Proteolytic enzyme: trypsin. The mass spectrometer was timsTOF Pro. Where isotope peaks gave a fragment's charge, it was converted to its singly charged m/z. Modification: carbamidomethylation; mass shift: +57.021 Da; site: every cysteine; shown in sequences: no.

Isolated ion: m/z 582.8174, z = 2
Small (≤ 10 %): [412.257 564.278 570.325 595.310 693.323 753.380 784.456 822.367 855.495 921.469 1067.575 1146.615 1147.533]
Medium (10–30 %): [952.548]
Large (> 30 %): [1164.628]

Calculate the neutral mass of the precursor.
From (m/z − 1.00728) × 2 we get 1163.620 Da.

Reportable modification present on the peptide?
Yes, the peptide is modified: hydroxyisobutyrylation on K5.

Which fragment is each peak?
{"prec": 1164.628, "y9": 952.548, "y10": 1067.575, "y6": 570.325, "y7": 784.456, "y8": 855.495, "b9": 921.469, "b5": 595.310, "y4": 412.257, "b7": 753.380}

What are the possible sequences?
PDPAK[hydroxyisobutyryl]SAPAPK
How sure: 90%

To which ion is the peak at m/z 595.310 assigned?
The peak at m/z 595.310 belongs to b5, i.e. the first 5 residues (PDPAK), charge 1+.